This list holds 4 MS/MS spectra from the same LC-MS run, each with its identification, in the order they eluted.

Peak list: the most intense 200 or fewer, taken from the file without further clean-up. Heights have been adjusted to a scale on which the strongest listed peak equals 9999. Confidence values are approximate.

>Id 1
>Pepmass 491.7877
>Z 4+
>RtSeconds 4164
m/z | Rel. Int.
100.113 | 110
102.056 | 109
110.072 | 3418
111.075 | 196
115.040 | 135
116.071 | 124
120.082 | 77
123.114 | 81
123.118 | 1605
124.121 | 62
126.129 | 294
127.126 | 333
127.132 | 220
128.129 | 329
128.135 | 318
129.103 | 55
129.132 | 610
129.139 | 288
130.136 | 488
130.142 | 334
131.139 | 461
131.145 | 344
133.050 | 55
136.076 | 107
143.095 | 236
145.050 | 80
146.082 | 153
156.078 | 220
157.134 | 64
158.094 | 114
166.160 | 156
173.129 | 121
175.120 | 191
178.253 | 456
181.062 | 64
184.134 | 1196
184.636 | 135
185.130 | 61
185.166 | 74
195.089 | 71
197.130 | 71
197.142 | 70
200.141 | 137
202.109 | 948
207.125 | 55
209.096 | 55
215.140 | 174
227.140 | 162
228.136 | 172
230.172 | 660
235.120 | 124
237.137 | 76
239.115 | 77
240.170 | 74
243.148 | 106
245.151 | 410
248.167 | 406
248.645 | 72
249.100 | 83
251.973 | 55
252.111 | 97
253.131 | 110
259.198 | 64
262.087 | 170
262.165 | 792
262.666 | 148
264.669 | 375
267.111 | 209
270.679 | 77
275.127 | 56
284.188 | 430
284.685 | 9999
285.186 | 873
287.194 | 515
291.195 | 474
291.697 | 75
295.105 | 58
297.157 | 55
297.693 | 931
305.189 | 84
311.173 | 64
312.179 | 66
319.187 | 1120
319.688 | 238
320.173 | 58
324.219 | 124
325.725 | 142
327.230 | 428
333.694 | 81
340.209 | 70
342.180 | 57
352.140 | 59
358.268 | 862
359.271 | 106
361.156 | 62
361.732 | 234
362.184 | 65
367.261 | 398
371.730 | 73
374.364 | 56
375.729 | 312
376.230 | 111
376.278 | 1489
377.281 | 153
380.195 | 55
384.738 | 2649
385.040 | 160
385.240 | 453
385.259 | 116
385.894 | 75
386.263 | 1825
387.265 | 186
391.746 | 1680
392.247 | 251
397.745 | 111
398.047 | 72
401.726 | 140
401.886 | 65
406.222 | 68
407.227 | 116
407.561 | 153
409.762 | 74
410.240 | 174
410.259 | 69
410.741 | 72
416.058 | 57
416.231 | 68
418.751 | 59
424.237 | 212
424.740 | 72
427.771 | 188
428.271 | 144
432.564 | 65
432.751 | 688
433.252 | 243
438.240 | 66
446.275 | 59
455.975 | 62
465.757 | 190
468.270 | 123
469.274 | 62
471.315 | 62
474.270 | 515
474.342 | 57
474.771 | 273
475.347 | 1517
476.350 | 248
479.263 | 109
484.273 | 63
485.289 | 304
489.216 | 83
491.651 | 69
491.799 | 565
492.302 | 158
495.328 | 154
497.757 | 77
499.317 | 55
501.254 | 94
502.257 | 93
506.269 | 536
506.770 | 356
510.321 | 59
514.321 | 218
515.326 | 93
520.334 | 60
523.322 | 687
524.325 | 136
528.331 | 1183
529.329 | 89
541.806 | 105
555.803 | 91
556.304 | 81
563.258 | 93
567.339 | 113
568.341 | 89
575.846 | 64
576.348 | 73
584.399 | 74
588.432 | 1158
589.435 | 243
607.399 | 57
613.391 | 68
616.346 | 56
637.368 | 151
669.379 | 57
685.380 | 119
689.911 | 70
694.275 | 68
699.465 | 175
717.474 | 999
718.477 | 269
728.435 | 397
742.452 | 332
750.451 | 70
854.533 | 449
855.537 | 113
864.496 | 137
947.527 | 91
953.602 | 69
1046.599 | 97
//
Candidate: [TMT6plex]-GVHNLNM[Oxidation]VHELVK[TMT6plex] (confidence 99%)
Mods: a TMT 6/10/11-plex tag on the N-terminus, oxidation on M7 and a TMT 6/10/11-plex tag on K13
Elemental formula: C81[13C]8H148N22[15N]2O23S
Calculated mass: 1963.1079 Da
Error: +7.0 ppm
Cleavages seen: 12 of 12
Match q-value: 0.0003
Order taken from the database: none
Annotated peaks: 102.056 E immonium, 110.072 H immonium, 111.075 H immonium M+1, 126.129 reporter ion, 127.126 reporter ion, 127.132 reporter ion, 128.129 reporter ion, 128.135 reporter ion, 129.132 reporter ion, 129.139 reporter ion, 130.136 reporter ion, 130.142 reporter ion, 131.139 reporter ion, 131.145 reporter ion, 230.172 intact tag, 259.198 a1, 262.165 b3++, 262.666 b3++ M+1, 287.194 b1, 319.187 b4++, 319.688 b4++ M+1, 342.180 NLN internal, 358.268 a2, 359.271 a2 M+1, 361.156 NM[Oxidation]V internal, 362.184 HEL-H2O internal, 375.729 b5++, 376.230 b5++ M+1, 376.278 y1, 377.281 y1 M+1, 380.195 HEL internal, 386.263 b2, 387.265 b2 M+1, 424.237 b6-NH3++, 424.740 b6-NH3++ M+1, 427.771 y5++, 428.271 y5++ M+1, 432.751 b6++, 433.252 b6++ M+1, 475.347 y2, 476.350 y2 M+1, 479.263 VHEL internal, 489.216 NLNM[Oxidation] internal, 495.328 a3, 497.757 b7-NH3++, 506.269 b7++, 506.770 b7++ M+1, 523.322 b3, 524.325 b3 M+1, 555.803 b8++, 556.304 b8++ M+1, 588.432 y3, 589.435 y3 M+1, 637.368 b4, 699.465 y4-H2O, 717.474 y4, 718.477 y4 M+1, 750.451 b5, 854.533 y5, 855.537 y5 M+1, 864.496 b6, 947.527 b7-CH4SO, 953.602 y6, 1046.599 b8-CH4SO

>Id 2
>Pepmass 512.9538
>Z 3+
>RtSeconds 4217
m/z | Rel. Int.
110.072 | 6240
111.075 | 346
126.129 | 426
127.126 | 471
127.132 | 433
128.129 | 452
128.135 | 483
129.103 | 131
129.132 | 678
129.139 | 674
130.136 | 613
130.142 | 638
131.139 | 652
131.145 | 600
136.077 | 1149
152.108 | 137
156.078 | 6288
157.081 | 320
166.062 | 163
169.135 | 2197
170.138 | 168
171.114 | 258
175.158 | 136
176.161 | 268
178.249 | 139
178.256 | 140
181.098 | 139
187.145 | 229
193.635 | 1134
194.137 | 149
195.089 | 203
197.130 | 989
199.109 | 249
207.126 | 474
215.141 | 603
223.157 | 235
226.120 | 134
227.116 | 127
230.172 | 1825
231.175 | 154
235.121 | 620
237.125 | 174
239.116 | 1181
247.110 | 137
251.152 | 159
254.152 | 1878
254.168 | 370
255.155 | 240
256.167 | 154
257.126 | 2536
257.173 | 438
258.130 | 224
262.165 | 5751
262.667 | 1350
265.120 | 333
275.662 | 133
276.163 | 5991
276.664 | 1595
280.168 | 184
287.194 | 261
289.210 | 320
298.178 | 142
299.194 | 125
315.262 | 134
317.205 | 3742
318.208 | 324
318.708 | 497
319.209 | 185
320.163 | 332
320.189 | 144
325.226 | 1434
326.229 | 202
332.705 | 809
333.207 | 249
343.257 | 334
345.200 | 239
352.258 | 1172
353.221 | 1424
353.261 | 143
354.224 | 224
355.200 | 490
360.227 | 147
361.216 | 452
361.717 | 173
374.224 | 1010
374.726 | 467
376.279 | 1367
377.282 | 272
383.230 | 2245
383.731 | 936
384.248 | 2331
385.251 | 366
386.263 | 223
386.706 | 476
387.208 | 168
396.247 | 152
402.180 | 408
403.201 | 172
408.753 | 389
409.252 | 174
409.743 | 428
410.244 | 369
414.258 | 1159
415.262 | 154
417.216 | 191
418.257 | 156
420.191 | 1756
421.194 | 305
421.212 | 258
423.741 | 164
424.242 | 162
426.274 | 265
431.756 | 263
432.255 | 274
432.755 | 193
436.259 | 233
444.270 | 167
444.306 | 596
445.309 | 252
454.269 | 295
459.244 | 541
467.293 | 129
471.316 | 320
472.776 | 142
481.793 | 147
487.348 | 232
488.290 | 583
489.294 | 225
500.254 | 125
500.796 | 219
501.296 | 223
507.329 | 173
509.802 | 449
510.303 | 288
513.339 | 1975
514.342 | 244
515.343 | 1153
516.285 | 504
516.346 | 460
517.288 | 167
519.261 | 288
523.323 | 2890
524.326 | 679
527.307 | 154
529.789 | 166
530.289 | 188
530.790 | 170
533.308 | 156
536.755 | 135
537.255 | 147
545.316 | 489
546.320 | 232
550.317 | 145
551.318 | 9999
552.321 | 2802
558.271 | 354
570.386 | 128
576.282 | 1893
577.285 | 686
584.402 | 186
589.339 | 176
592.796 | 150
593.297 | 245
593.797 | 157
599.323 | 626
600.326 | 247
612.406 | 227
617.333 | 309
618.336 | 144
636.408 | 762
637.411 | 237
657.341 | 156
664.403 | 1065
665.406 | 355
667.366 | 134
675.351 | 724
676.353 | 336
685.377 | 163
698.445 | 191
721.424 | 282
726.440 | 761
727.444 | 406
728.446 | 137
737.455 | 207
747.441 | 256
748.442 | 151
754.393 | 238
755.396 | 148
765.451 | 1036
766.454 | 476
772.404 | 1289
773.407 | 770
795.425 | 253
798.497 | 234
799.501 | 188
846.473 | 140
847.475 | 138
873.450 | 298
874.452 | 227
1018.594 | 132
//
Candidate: [TMT6plex]-SPHITPVGVYTH (confidence 99%)
Mods: a TMT 6/10/11-plex tag on the N-terminus
Elemental formula: C68[13C]4H110N17[15N]O19
Calculated mass: 1535.8299 Da
Error: +6.3 ppm
Cleavages seen: 11 of 11
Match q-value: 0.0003
Order taken from the database: none
Annotated peaks: 110.072 H immonium, 111.075 H immonium M+1, 126.129 reporter ion, 127.126 reporter ion, 127.132 reporter ion, 128.129 reporter ion, 128.135 reporter ion, 129.132 reporter ion, 129.139 reporter ion, 130.136 reporter ion, 130.142 reporter ion, 131.139 reporter ion, 131.145 reporter ion, 136.077 Y immonium, 156.078 y1, 157.081 y1 M+1, 169.135 PV-CO internal, 170.138 PV-CO internal M+1, 171.114 TP-CO internal, 181.098 TP-H2O internal, 187.145 IT-CO internal, 197.130 PV internal, 199.109 TP internal, 207.126 PH-CO internal, 215.141 IT internal, 223.157 HI-CO internal, 230.172 intact tag, 231.175 intact tag M+1, 235.121 PH internal, 237.125 YT-CO internal, 239.116 y2-H2O, 247.110 YT-H2O internal, 251.152 HI internal, 254.152 PVG internal, 255.155 PVG internal M+1, 256.167 VGV internal, 257.126 y2, 258.130 y2 M+1, 265.120 YT internal, 276.163 b3++, 276.664 b3++ M+1, 280.168 TPV-H2O internal, 289.210 a1, 298.178 TPV internal, 317.205 b1, 318.208 b1 M+1, 320.163 GVY internal, 332.705 b4++, 333.207 b4++ M+1, 353.221 PVGV internal, 354.224 PVGV internal M+1, 355.200 TPVG internal, 374.224 b5-H2O++, 374.726 b5-H2O++ M+1, 383.230 b5++, 383.731 b5++ M+1, 386.263 a2, 386.706 y7++, 387.208 y7++ M+1, 396.247 b2-H2O, 402.180 y3-H2O, 414.258 b2, 415.262 b2 M+1, 420.191 y3, 421.194 y3 M+1, 421.212 GVYT internal, 431.756 b6++, 432.255 b6++ M+1, 432.755 b6++ M+2, 500.796 b8-H2O++, 501.296 b8-H2O++ M+1, 509.802 b8++, 510.303 b8++ M+1, 516.285 PVGVY internal, 517.288 PVGVY internal M+1, 519.261 y4, 523.323 a3, 524.326 a3 M+1, 533.308 b3-H2O, 551.318 b3, 552.321 b3 M+1, 558.271 y5-H2O, 576.282 y5, 577.285 y5 M+1, 617.333 PVGVYT internal, 618.336 PVGVYT internal M+1, 636.408 a4, 637.411 a4 M+1, 657.341 y6-H2O, 664.403 b4, 665.406 b4 M+1, 675.351 y6, 676.353 y6 M+1, 737.455 a5, 747.441 b5-H2O, 748.442 b5-H2O M+1, 754.393 y7-H2O, 755.396 y7-H2O M+1, 765.451 b5, 766.454 b5 M+1, 772.404 y7, 773.407 y7 M+1, 873.450 y8, 874.452 y8 M+1, 1018.594 b8

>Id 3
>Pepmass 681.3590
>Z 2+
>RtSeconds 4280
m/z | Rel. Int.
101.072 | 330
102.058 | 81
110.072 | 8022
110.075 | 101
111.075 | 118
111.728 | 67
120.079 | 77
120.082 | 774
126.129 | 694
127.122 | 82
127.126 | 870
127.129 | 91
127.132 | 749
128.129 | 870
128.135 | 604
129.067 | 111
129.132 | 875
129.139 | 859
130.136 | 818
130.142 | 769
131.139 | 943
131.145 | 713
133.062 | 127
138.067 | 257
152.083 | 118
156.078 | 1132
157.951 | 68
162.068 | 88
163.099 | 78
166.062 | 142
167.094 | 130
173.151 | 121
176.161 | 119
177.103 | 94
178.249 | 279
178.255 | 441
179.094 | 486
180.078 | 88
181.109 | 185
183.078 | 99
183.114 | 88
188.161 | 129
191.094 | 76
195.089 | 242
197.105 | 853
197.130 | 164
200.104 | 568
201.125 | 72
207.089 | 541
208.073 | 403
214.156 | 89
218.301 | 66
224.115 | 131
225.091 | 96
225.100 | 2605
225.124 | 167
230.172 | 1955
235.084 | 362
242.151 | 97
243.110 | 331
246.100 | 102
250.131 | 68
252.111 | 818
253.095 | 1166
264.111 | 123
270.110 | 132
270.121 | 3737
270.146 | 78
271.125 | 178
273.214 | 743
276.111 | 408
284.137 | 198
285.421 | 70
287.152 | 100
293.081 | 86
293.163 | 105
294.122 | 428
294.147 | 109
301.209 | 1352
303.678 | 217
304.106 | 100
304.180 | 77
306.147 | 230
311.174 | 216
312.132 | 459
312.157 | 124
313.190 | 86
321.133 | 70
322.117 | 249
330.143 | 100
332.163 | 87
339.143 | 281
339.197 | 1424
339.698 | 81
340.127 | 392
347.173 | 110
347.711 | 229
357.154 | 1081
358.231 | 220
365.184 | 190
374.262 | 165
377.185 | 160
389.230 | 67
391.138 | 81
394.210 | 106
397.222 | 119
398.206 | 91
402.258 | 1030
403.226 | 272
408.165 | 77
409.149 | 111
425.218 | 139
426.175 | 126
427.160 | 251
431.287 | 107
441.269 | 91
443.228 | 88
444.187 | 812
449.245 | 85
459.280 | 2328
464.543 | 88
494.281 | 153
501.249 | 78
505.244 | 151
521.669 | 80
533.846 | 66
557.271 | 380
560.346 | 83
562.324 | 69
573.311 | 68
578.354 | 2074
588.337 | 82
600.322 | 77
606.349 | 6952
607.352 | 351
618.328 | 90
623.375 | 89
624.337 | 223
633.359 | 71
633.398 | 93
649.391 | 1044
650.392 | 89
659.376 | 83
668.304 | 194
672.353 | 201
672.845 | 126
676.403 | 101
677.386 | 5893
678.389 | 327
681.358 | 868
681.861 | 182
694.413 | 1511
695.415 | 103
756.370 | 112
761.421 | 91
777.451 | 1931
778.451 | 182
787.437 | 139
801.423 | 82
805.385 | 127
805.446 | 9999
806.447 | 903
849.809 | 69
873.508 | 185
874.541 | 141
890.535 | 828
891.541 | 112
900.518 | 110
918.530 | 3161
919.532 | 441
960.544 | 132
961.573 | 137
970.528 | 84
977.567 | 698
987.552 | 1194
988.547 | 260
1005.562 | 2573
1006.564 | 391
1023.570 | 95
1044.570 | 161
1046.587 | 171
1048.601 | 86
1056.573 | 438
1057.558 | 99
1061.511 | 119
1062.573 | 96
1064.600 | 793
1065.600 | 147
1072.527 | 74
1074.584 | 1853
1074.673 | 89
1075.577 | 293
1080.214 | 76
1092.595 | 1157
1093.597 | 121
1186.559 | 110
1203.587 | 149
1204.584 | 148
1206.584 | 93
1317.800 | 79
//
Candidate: [TMT6plex]-ATGFAQLSSHN (confidence 99%)
Mods: a TMT 6/10/11-plex tag on the N-terminus
Elemental formula: C56[13C]4H93N16[15N]O19
Calculated mass: 1360.6938 Da
Error: +7.1 ppm
Cleavages seen: 10 of 10
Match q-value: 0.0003
Order taken from the database: none
Annotated peaks: 101.072 Q immonium, 110.072 H immonium, 111.075 H immonium M+1, 120.082 F immonium, 126.129 reporter ion, 127.122 reporter ion, 127.126 reporter ion, 127.129 reporter ion, 127.132 reporter ion, 128.129 reporter ion, 128.135 reporter ion, 129.132 reporter ion, 129.139 reporter ion, 130.136 reporter ion, 130.142 reporter ion, 131.139 reporter ion, 131.145 reporter ion, 133.062 y1, 183.114 LS-H2O internal, 197.105 SH-CO internal, 200.104 AQ internal, 201.125 LS internal, 207.089 SH-H2O internal, 214.156 QL-CO internal, 225.100 SH internal, 230.172 intact tag, 242.151 QL internal, 252.111 y2-H2O, 253.095 y2-NH3, 270.121 y2, 271.125 y2 M+1, 273.214 a1, 294.122 SSH-H2O internal, 301.209 b1, 306.147 TGF internal, 312.132 SSH internal, 313.190 AQL internal, 339.143 y3-H2O, 340.127 y3-NH3, 347.173 FAQ internal, 357.154 y3, 374.262 a2, 377.185 TGFA internal, 402.258 b2, 425.218 LSSH internal, 426.175 y4-H2O, 427.160 y4-NH3, 431.287 a3, 441.269 b3-H2O, 444.187 y4, 459.280 b3, 557.271 y5, 578.354 a4, 588.337 b4-H2O, 606.349 b4, 607.352 b4 M+1, 649.391 a5, 650.392 a5 M+1, 659.376 b5-H2O, 668.304 y6-NH3, 672.353 prec-H2O++, 672.845 prec-NH3++, 677.386 b5, 678.389 b5 M+1, 681.358 prec++, 681.861 prec++ M+1, 756.370 y7, 777.451 a6, 778.451 a6 M+1, 787.437 b6-H2O, 805.446 b6, 806.447 b6 M+1, 890.535 a7, 891.541 a7 M+1, 900.518 b7-H2O, 918.530 b7, 919.532 b7 M+1, 977.567 a8, 987.552 b8-H2O, 988.547 b8-H2O M+1, 1005.562 b8, 1006.564 b8 M+1, 1061.511 y10, 1064.600 a9, 1065.600 a9 M+1, 1074.584 b9-H2O, 1092.595 b9, 1093.597 b9 M+1

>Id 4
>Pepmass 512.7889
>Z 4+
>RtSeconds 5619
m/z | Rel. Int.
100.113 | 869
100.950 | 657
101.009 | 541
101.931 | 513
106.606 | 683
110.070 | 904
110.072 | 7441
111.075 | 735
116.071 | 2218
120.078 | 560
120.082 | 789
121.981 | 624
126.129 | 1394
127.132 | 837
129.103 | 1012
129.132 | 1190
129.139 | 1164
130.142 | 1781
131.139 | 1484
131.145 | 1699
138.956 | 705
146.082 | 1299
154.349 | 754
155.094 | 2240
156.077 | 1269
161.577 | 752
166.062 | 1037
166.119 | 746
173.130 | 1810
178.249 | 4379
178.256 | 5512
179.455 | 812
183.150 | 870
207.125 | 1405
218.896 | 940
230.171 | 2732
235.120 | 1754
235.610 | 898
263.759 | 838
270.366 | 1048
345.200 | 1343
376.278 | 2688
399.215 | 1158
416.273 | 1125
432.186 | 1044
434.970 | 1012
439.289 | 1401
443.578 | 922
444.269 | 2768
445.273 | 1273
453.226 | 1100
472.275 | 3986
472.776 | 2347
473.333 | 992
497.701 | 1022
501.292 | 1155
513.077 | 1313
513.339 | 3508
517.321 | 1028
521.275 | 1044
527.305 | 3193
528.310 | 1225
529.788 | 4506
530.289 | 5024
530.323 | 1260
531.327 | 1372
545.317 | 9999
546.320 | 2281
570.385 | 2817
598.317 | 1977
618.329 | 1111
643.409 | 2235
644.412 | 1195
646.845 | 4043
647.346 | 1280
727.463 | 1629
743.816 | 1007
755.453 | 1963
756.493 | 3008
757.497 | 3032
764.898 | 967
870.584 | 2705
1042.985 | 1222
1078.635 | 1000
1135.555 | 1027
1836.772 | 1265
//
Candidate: [TMT6plex]-DVTPIPHN[Deamidated]GC[Carbamidomethyl]RPPK[TMT6plex] via the M+1 peak (confidence 90%)
Mods: a TMT 6/10/11-plex tag on the N-terminus, deamidation on N8, carbamidomethylation on C10 and a TMT 6/10/11-plex tag on K14
Elemental formula: C84[13C]8H149N23[15N]2O25S
Calculated mass: 2046.1086 Da
Cleavages seen: 10 of 13
Order taken from the database: P4-I5, G9-R11
Annotated peaks: 110.072 H immonium, 111.075 H immonium M+1, 126.129 reporter ion, 127.132 reporter ion, 129.132 reporter ion, 129.139 reporter ion, 130.142 reporter ion, 131.139 reporter ion, 131.145 reporter ion, 207.125 PH-CO internal, 230.171 intact tag, 235.120 PH internal, 345.200 b1, 376.278 y1, 399.215 y8+++, 416.273 a2, 444.269 b2, 445.273 b2 M+1, 472.275 y6++, 472.776 y6++ M+1, 473.333 y2, 517.321 a3, 521.275 y7-NH3++, 527.305 b3-H2O, 528.310 b3-H2O M+1, 529.788 y7++, 530.289 y7++ M+1, 545.317 b3, 546.320 b3 M+1, 570.385 y3, 598.317 y8++, 646.845 y9++, 647.346 y9++ M+1, 727.463 a5, 755.453 b5

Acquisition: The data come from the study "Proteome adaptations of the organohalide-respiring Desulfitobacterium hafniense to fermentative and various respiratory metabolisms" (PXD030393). Source species: Desulfitobacterium hafniense DCB-2. Conditions of this sample: strain: DCB-2; material: cells; extract: OFF-Gel peptide fraction; fraction: 10. The digest was prepared with trypsin. These are HCD spectra acquired on Orbitrap Fusion Lumos.